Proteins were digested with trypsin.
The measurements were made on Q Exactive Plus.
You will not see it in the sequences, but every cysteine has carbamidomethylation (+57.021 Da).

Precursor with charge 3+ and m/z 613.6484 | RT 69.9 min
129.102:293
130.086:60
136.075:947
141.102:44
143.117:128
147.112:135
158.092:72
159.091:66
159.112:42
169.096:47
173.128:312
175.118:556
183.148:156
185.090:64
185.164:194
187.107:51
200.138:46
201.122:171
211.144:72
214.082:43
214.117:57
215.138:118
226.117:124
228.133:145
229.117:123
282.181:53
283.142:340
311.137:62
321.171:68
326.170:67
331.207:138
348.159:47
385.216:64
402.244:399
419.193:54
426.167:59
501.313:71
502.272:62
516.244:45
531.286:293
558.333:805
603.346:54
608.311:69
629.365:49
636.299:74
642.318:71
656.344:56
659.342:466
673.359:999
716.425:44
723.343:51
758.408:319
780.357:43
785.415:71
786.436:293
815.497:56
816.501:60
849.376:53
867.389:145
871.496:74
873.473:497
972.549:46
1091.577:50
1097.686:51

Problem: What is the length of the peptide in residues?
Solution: Length: 17 residues.

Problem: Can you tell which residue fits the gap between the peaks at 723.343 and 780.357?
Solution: The difference is 57.014, which corresponds to glycine (G), residue mass 57.021.

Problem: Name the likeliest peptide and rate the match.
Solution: FYDPLSGSVSLDGVNLR
P(correct): 99%

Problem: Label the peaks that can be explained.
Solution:
136.075	Imm-Y
158.092	y1-NH3
159.112	internal SV-CO
169.096	internal SV-H2O
173.128	internal LS-CO
175.118	y1
183.148	internal PL-CO
187.107	internal SV
200.138	internal NL-CO
201.122	internal LS
211.144	internal PL
214.117	internal VN
228.133	internal NL
229.117	internal LD
283.142	a2
311.137	b2
326.170	internal DPL
385.216	y3-NH3
402.244	y3
426.167	b3
501.313	y4
558.333	y5
636.299	b5
656.344	y6-NH3
673.359	y6
723.343	b6
780.357	b7
786.436	y7
849.376	b8-H2O
867.389	b8
873.473	y8
972.549	y9

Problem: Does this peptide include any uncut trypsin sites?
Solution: No, none.